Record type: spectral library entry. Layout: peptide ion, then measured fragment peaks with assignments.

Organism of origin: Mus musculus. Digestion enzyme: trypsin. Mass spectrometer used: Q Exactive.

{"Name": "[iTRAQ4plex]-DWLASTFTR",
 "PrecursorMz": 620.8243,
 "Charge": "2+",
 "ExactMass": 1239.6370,
 "mz": [110.071,120.081,136.076,145.108,158.092,159.091,175.119,188.151,249.123,259.140,260.136,291.215,302.113,308.173,344.160,362.171,363.181,406.209,415.197,418.220,421.258,446.215,524.283,531.305,559.300,605.308,611.315,630.337,635.353,682.352,699.359,720.335,795.436,819.403,932.487,981.516,1078.534,1095.547,1095.655,1096.543],
 "rel_int": [0.079,0.300,0.172,0.287,0.138,0.075,0.495,0.305,0.076,0.156,0.685,0.162,0.093,0.146,0.091,0.092,0.135,0.101,0.067,0.095,0.070,0.299,0.086,0.105,0.187,0.305,0.224,0.128,0.110,0.633,0.069,0.110,0.427,0.148,0.202,0.664,0.067,0.304,0.101,1.000],
 "assignment": ["","immonium F","","whole tag","y1-NH3","immonium W","y1","","int. TF","y2-NH3","b1","","","","","","","y3-NH3","","a2","","b2","y4","a3","b3","","y5","b4","","y6","b5-H2O","","y7","","","y8","","","",""]}
Match confidence: near certain, 99%

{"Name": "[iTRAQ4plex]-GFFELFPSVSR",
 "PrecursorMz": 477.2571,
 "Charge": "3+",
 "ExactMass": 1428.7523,
 "mz": [102.055,120.081,145.108,158.092,175.119,185.092,196.144,197.128,201.087,202.130,245.124,266.150,273.155,288.203,291.215,301.199,310.212,321.204,349.199,361.219,362.251,381.249,404.299,448.251,458.308,460.268,468.272,496.268,517.383,527.293,528.276,545.304,587.353,597.316,614.336,618.304,625.310,692.374,729.463,738.395],
 "rel_int": [0.057,1.000,0.110,0.049,0.154,0.079,0.147,0.065,0.062,0.080,0.083,0.055,0.169,0.115,0.664,0.052,0.128,0.078,0.190,0.080,0.080,0.180,0.113,0.348,0.049,0.278,0.187,0.281,0.059,0.080,0.054,0.815,0.104,0.115,0.105,0.090,0.763,0.067,0.068,0.155],
 "assignment": ["immonium E","immonium F","whole tag","y1-NH3","y1","int. PS","","","","b1","y2-NH3","","y5++","","","","","a2","b2","y3","","","","y4","","","a3","b3","","y5-H2O","y5-NH3","y5","","a4","","","b4","y6","","b5"]}
Match confidence: near certain, 99%

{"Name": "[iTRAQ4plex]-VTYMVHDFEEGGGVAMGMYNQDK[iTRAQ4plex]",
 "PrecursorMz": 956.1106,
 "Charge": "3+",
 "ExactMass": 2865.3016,
 "mz": [110.071,136.075,145.109,169.133,174.058,175.119,178.199,197.128,253.093,288.101,291.214,354.213,371.238,373.190,401.185,406.241,425.250,430.243,438.233,495.745,508.287,514.269,517.275,532.322,534.301,555.360,569.280,589.343,611.335,633.797,639.330,648.344,738.398,755.845,783.855,784.355,811.405,990.486,999.469,1130.525],
 "rel_int": [0.345,0.184,0.248,0.140,0.135,0.345,0.128,0.128,0.186,0.444,0.633,0.535,0.141,0.200,1.000,0.110,0.267,0.126,0.138,0.458,0.383,0.426,0.192,0.100,0.120,0.122,0.190,0.129,0.144,0.098,0.315,0.218,0.416,0.139,0.137,0.185,0.116,0.149,0.188,0.105],
 "assignment": ["immonium H","immonium Y","whole tag","","","","","","int. HD","","y1","","","","","y2","","","b6++","b7++","b3","","y3-NH3","","y3","","b8++","","a4","b9++","b4","y4","b5","","b13++","b13++ isotope","y5","b7","y7",""]}
Match confidence: near certain, 99%

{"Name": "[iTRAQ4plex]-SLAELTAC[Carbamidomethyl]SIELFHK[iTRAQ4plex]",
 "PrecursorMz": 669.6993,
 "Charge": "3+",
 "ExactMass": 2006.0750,
 "mz": [110.071,120.081,133.043,136.076,145.108,159.092,173.128,175.119,197.129,201.124,214.641,215.139,228.183,232.141,243.134,288.175,291.215,330.166,345.225,371.216,380.221,388.267,406.735,416.263,428.274,545.306,575.343,658.390,688.427,703.352,741.427,759.437,799.461,812.465,817.470,830.477,899.494,930.554,1017.586,1059.525],
 "rel_int": [0.260,0.317,0.224,0.224,0.177,0.128,0.153,0.238,0.116,0.141,0.229,0.162,0.088,0.103,0.117,0.105,1.000,0.095,0.183,0.283,0.127,0.112,0.202,0.333,0.927,0.956,0.524,0.669,0.288,0.183,0.530,0.253,0.157,0.241,0.305,0.145,0.140,0.134,0.133,0.113],
 "assignment": ["immonium H","immonium F","immonium C(cam)","","whole tag","","int. SI-CO","","int. LT-H2O","int. SI","y2++","int. LT","","b1","int. EL","y3++","y1","int. SIE","b2","","","a3","","b3","y2","b4","y3","b5","y4","","b6-H2O","b6","y5-H2O","b7-H2O","y5","b7","","y6","y7","b9-H2O"]}
Match confidence: near certain, 99%

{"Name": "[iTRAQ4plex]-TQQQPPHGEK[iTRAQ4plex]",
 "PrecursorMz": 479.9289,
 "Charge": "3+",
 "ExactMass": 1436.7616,
 "mz": [101.071,110.071,129.066,145.108,163.118,175.119,207.124,218.161,228.182,230.113,235.118,239.114,240.098,243.127,246.157,251.640,257.124,260.154,272.133,291.214,307.672,312.664,315.670,356.199,374.215,391.242,402.247,404.725,420.257,474.284,475.276,477.278,502.274,519.300,602.337,614.338,624.322,630.332,711.391,808.443],
 "rel_int": [0.118,0.280,0.068,0.155,0.183,0.074,0.087,0.099,0.057,0.109,0.092,0.058,0.136,0.058,0.111,0.215,0.089,0.155,0.169,0.474,0.295,0.132,0.114,0.150,0.236,0.220,0.070,0.277,0.158,0.083,0.058,1.000,0.536,0.280,0.079,0.519,0.069,0.610,0.423,0.305],
 "assignment": ["immonium Q","immonium H","","whole tag","","","int. PH-CO","a1","","","int. PH","","","","b1","","int. QQ","","","y1","y4++","","","y5++","b2","","y2-H2O","y6++","y2","a3","","y3","b3","","a4","y4","","b4","y5","y6"]}
Match confidence: near certain, 99%